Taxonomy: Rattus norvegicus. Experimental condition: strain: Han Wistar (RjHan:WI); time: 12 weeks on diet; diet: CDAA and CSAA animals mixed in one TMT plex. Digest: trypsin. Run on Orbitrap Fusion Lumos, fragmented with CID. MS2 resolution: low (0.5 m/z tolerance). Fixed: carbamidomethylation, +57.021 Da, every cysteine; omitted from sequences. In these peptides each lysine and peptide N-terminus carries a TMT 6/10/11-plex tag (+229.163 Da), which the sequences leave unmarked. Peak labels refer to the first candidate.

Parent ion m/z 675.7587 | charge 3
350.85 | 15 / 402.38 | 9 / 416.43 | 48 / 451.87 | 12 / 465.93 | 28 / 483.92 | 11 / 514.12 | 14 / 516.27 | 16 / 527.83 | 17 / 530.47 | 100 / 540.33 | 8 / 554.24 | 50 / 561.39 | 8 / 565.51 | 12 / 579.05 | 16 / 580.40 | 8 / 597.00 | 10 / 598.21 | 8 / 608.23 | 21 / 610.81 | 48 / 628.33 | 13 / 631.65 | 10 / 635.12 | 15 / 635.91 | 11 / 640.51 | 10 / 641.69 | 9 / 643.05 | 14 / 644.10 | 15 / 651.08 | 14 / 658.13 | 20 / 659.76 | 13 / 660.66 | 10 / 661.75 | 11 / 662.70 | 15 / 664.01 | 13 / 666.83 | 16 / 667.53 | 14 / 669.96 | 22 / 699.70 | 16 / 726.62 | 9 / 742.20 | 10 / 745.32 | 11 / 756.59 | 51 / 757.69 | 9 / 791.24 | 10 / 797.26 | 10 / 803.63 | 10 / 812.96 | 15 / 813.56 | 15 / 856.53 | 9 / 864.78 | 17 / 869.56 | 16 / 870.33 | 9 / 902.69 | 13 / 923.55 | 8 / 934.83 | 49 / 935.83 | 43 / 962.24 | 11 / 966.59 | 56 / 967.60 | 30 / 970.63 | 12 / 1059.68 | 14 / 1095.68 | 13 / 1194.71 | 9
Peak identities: 350.85 is b2^2 | 416.43 is b3^2 | 465.93 is b4^2 | 483.92 is y8^2 | 530.47 is b5^2 | 579.05 is b6^2 | 628.33 is y5 | 669.96 is precursor-H2O^3 | 699.70 is b8^2 | 756.59 is b9^2 or y6 | 803.63 is a3 | 812.96 is b10^2 | 869.56 is y7 or b11^2 | 966.59 is y8 | 967.60 is y8+i | 1059.68 is b5 | 1095.68 is y9 | 1194.71 is y10
Ranking:
- KLMVEPLQNILIR, probability 0.99
Formula: C87[13C]8H167N21[15N]2O22S
Mass error: -2.1 ppm
Stretches of unproven order: K1-L2, L7-Q8, N9-I10, L11-R13